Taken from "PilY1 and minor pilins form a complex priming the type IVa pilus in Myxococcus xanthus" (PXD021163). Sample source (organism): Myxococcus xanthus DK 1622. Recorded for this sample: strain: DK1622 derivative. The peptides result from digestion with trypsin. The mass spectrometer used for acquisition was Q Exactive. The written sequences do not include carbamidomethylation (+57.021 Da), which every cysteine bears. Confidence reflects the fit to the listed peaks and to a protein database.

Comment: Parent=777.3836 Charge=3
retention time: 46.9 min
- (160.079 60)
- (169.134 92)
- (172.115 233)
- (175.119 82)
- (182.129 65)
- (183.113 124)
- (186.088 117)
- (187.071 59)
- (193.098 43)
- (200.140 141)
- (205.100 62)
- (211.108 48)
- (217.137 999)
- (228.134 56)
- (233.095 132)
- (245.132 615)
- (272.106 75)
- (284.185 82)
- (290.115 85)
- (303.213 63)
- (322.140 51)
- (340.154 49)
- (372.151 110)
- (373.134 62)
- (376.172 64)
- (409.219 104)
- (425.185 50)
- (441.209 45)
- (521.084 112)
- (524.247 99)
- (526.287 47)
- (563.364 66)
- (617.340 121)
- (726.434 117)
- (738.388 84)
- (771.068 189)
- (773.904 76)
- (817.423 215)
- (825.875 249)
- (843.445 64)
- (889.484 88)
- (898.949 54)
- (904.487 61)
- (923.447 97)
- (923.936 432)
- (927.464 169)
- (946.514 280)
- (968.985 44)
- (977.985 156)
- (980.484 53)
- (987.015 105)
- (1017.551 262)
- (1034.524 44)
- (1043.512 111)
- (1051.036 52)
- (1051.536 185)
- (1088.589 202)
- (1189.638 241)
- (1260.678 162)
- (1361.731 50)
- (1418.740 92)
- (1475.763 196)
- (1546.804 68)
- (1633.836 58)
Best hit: MLMTGYSAGGTATAAGYYFLRK - 99%
Formula: C105H160N26O30S2
Monoisotopic mass: 2329.1235 Da
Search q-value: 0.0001
Source protein: Pectinacetylesterase (MXAN_5485, Q1D145)
Precursor neutral mass: 2329.129 Da
Labelled peaks: internal-AGG at 186.088; y3-NH3²⁺ at 200.140; internal-MT-CO at 205.100; a2 at 217.137; internal-MT at 233.095; b2 at 245.132; internal-MTG-H2O at 272.106; internal-MTG at 290.115; y2 at 303.213; internal-TGY at 322.140; b3 at 376.172; y4 at 563.364; y5 at 726.434; y14²⁺ at 738.388; y15²⁺ at 773.904; y16²⁺ at 817.423; y6 at 889.484; y17²⁺ at 898.949; y18²⁺ at 927.464; y7 at 946.514; y19-H2O²⁺ at 968.985; y19²⁺ at 977.985; y8 at 1017.551; y20²⁺ at 1043.512; y9 at 1088.589; y10 at 1189.638; y11 at 1260.678; y12 at 1361.731; y13 at 1418.740; y14 at 1475.763; y15 at 1546.804; y16 at 1633.836